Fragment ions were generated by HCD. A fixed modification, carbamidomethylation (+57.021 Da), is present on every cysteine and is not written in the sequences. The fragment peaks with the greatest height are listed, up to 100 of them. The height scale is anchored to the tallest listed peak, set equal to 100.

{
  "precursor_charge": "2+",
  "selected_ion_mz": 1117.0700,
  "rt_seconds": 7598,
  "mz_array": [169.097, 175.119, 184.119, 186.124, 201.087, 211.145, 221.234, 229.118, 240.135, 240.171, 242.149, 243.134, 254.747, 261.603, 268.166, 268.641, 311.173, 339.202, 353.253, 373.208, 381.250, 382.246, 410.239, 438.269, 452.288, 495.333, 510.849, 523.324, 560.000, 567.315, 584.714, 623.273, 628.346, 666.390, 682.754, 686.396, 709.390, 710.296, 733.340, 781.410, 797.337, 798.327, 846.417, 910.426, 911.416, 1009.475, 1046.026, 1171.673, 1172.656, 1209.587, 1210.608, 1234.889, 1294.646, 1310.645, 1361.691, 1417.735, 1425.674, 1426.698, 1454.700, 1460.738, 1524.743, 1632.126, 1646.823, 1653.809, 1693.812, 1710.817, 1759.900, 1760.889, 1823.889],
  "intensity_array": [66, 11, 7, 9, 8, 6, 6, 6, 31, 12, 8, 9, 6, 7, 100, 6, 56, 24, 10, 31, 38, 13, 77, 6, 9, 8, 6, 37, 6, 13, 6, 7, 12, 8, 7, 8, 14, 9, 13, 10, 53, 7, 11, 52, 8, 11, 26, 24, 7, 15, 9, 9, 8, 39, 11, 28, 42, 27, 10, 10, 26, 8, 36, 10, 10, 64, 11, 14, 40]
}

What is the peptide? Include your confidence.
AAPAVLGEVDTSLVLSSM(ox)EEAK
Reliability: 0.99
Competing matches: none in contention

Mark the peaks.
int AP 169.10, int EA 201.09, int EV 229.12, b3 240.14, int PAV 268.17, b4 311.17, int APAV 339.20, int PAVL 381.25, a5 382.25, b5 410.24, int PAVLG 438.27, b6 523.32, int PAVLGE 567.32, y5 623.27, b8 709.39, y6 710.30, y7-CH4SO 733.34, y7 797.34, y8-CH4SO 846.42, y8 910.43, y9 1009.48, y20²⁺ 1046.03, y11 1209.59, y12 1310.65, y13 1425.67, y14-CH4SO 1460.74, y14 1524.74, y15 1653.81, y16-NH3 1693.81, y16 1710.82, y17-CH4SO 1759.90, y17-CH4SO isotope 1760.89, y17 1823.89